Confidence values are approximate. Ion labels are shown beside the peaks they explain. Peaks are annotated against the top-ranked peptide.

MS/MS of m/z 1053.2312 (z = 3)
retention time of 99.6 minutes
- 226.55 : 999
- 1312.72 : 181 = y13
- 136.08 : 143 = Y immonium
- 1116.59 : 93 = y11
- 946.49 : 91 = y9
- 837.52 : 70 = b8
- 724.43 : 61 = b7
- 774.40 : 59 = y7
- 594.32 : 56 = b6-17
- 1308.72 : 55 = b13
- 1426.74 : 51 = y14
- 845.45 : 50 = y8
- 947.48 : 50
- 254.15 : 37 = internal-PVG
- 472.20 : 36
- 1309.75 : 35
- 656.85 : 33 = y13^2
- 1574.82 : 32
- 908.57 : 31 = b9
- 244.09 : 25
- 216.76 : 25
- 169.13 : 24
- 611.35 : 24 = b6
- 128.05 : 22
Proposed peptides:
1. QVAIQALIAGDIDYIFNPVGLTAGEAEQLK: 0.90
Elemental formula: C143H229N35O45 | Calculated mass: 3156.6707 Da | Explained intensity: 45% | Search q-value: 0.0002 | Observed mass: 3156.672 Da

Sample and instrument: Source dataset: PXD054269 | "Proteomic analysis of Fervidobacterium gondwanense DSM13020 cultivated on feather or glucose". Sample source (organism): Fervidobacterium gondwanense DSM 13020. Sample details: strain: DSM 13020; genome: CP126501. Proteins were digested with trypsin. Source instrument: Orbitrap Exploris 480.